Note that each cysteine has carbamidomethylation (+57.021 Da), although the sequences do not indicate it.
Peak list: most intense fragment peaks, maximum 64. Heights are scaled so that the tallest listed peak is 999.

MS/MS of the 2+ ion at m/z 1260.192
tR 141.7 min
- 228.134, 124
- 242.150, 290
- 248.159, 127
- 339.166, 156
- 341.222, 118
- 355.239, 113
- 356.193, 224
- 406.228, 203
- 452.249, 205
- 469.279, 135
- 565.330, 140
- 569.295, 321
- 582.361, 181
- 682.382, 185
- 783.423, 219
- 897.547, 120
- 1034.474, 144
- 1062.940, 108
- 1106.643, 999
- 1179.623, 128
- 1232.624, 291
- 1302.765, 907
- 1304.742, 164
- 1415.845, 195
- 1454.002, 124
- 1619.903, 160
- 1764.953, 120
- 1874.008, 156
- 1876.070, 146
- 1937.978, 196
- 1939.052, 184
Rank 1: GAILNISSGSGM(+15.99)LPVPLLTIYSATK 0.99
Formula: C113H191N27O35S | Calculated mass: 2518.3717 Da | Explained intensity: 64% | Backbone bonds with an ion: 12 of 24 | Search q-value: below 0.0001 | Species: Homo sapiens | Measured neutral mass: 2518.369 Da | Stretches of unproven order: G1-I3, L4-N5, S7-S10, G11-M12, P14-V15, P16-L18, S22-A23, T24-K25
Matched peaks:
228.134,internal LN
242.150,b3
248.159,y2
406.228,y4
452.249,b5-NH3
469.279,b5
565.330,b6-NH3
569.295,y5
582.361,b6
682.382,y6
783.423,y7
1106.643,y10
1302.765,y12
1415.845,y13
1619.903,y15

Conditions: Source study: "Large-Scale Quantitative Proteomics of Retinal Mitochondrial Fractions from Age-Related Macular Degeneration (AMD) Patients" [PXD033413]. Taxonomy: Homo sapiens. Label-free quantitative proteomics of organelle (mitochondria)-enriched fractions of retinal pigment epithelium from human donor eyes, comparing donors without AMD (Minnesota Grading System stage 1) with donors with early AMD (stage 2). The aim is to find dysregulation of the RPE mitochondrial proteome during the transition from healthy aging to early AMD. Digestion enzyme: trypsin. Mass spectrometer used: Orbitrap Fusion Lumos.